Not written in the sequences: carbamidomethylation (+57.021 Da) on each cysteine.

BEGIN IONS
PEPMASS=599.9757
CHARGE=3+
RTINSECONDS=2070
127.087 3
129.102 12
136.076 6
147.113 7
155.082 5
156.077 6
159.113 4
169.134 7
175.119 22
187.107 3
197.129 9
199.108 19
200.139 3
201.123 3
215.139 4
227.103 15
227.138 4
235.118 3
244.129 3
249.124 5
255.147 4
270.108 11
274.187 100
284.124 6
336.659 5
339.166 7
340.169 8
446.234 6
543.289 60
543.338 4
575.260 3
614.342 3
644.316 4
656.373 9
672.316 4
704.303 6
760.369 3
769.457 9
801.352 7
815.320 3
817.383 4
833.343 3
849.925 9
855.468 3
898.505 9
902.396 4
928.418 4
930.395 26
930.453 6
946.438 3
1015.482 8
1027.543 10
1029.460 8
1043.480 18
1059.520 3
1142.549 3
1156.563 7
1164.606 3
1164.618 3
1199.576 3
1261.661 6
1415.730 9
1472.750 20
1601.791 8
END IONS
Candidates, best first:
1. VPEGPGPHEELLPGDVR - near certain
Theoretical neutral mass: 1796.9057 Da; Precursor mass error: -0.2 ppm; Share of listed intensity explained: 63%; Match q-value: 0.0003; Precursor neutral mass: 1796.905 Da; Order not shown by the fragments: P5-G6, G14-D15
Ions assigned: y1 (175.119), y2 (274.187), y4 (446.234), y5 (543.289), y6 (656.373), y7 (769.457), y8 (898.505), y9 (1027.543), y10 (1164.606), y11 (1261.661), y13 (1415.730), y14 (1472.750), y15 (1601.791), y16^2 (849.925), b2 (197.129), b10 (1029.460), b11 (1142.549), a2 (169.134), int(GP-CO) (127.087), int(GP) (155.082), int(PE-CO) (199.108), int(PE) (227.103), int(PH) (235.118), int(PGD) (270.108), int(PEG) (284.124)

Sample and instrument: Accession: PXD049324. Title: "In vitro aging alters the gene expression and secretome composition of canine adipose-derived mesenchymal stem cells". Sample source (organism): Canis lupus familiaris. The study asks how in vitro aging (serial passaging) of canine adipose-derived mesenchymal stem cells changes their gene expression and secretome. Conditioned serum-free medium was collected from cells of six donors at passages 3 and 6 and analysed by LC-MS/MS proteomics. Recorded for this sample: strain: adipose-derived mesenchymal stem cells; material: secretome (conditioned culture medium); health: healthy donor; medium: serum-free DMEM low glucose, 48 h; extract: TCA/deoxycholate protein precipitation, trypsin digest. Peptides were produced with trypsin as the protease. Instrument = Q Exactive Plus.